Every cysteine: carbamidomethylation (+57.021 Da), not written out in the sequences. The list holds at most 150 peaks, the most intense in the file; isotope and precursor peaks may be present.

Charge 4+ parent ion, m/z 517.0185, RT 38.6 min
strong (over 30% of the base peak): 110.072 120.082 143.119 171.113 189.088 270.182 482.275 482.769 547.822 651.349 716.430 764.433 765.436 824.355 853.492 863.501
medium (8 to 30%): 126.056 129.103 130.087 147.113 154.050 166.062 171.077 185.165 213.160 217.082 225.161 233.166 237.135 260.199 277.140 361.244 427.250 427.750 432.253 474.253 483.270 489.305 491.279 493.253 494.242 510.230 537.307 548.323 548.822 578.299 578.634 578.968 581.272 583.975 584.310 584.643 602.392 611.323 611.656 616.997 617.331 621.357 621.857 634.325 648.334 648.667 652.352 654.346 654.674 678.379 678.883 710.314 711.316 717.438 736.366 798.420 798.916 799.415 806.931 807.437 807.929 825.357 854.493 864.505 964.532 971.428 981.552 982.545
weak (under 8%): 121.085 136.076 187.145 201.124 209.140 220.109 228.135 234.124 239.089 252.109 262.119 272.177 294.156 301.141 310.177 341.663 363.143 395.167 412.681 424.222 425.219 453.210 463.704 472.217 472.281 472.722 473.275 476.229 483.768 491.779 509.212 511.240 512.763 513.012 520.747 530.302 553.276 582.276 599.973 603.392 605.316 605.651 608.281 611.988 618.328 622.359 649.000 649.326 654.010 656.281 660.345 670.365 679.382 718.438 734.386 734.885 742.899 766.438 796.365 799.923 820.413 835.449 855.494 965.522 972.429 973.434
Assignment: SEVHGAENFIQHNLQTLK
P(correct): 0.99
Modifications: none
Molecular formula: C90H141N27O29
Calculated monoisotopic mass: 2064.0389 Da
Precursor mass error: +2.9 ppm
Intensity explained: 56%
Protein match: Lysophosphatidic acid receptor 6 (LPAR6, P43657)
Residues: 317-334
Identified fragments:
110.07  imm H
120.08  imm F
121.09  imm F iso1
129.10  y1-H2O+
130.09  y1-NH3+
147.11  y1+
189.09  a2+
209.14  internal VH-CO
217.08  b2+
228.14  internal NL
234.12  internal NF-CO
237.14  internal VH
252.11  internal HN
260.20  y2+
262.12  internal NF
294.16  internal VHG
361.24  y3+
395.17  internal HGAE
412.68  b8++
425.22  a4+
427.25  y7++
427.75  y7++ iso1
453.21  b4+
472.28  y4-NH3+
482.28  y8-H2O++
482.77  y8-NH3++
483.27  y8-NH3++ iso1
483.77  y8-NH3++ iso2
489.31  y4+
491.28  y8++
491.78  y8++ iso1
493.25  internal IQHN
510.23  b5+
512.76  parent-NH3++++
513.01  parent-NH3++++ iso1
547.82  y9++
548.32  y9++ iso1
548.82  y9++ iso2
553.28  a6+
581.27  b6+
582.28  b6+ iso1
583.98  y15+++
584.31  y15+++ iso1
584.64  y15+++ iso2
602.39  y5+
603.39  y5+ iso1
617.00  y16+++
617.33  y16+++ iso1
621.36  y10++
621.86  y10++ iso1
622.36  y10++ iso2
678.38  y11++
678.88  y11++ iso1
679.38  y11++ iso2
710.31  b7+
711.32  b7+ iso1
716.43  y6+
717.44  y6+ iso1
718.44  y6+ iso2
734.39  y12-NH3++
734.89  y12-NH3++ iso1
742.90  y12++
796.37  a8+
798.42  y14-NH3++
798.92  y14-NH3++ iso1
799.42  y14-NH3++ iso2
799.92  y14-NH3++ iso3
806.93  y14++
807.44  y14++ iso1
824.36  b8+
825.36  b8+ iso1
853.49  y7+
854.49  y7+ iso1
855.49  y7+ iso2
964.53  y8-NH3+
971.43  b9+
972.43  b9+ iso1
973.43  b9+ iso2
981.55  y8+

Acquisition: The sample comes from Homo sapiens. Ions fragmented via HCD.